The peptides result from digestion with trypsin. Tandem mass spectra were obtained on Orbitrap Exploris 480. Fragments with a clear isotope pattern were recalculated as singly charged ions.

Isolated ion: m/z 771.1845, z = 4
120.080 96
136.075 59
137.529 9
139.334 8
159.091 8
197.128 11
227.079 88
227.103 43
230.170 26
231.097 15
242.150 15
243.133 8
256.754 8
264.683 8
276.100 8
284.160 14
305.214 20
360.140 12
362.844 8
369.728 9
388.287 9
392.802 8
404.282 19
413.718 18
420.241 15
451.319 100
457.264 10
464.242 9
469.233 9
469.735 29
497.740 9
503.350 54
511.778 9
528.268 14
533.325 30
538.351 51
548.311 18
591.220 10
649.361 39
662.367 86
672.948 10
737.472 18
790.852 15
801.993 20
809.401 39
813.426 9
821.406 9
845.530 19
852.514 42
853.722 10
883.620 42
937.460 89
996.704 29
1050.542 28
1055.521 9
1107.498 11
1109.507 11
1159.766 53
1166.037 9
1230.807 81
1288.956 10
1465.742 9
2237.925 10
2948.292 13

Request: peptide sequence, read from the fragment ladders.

The precursor at m/z 771.1845, charge 4+, has a neutral mass of 3080.709 Da.

Here is the y series, read from the C-terminus and starting from water plus a proton (19.018):
y1 451.319: +432.301 = K(+304.21)
y2 883.620: +432.301 = K(+304.21)
y3 996.704: +113.084 = L/I
y4 1159.766: +163.062 = Y
y5 1230.807: +71.041 = A
The last y ion falls 1850.91 short of MH+, which corresponds to a stretch of undetermined residues

b ions, from the N-terminus, starting at a proton (1.007):
b1 420.241: +419.234 = D with the terminal +304.21
b2 533.325: +113.084 = L/I
b3 662.367: +129.042 = E
b4 809.401: +147.034 = M(+15.99)
b5 937.460: +128.059 = Q
b6 1050.542: +113.082 = L/I

Given the precursor mass, the b ion at 1050.542 and the y ion at 1230.807 break bonds that are 801.37 apart: a stretch of undetermined residues

Together the steps give [TMTpro]-DLEM[Oxidation]QL(801.37 Da)AYLK[TMTpro]K[TMTpro], with each open stretch written as its mass. Mass does not tell L from I, so L stands for either.

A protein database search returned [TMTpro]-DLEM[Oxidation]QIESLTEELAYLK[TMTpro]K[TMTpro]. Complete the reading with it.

801.37: ESLTEEL, 801.376 by calculation
Whole peptide: calculated 3080.714 Da, measured 3080.709.

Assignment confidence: secure
Fragment assignments:
mz,ion
451.319,y1
883.620,y2
996.704,y3
1159.766,y4
1230.807,y5
420.241,b1
533.325,b2
662.367,b3
809.401,b4
937.460,b5
1050.542,b6
231.097,TE internal
242.150,QI internal
243.133,LE internal
276.100,M[Oxidation]Q internal
360.140,TEE internal
136.075,imm(Y)
305.214,whole tag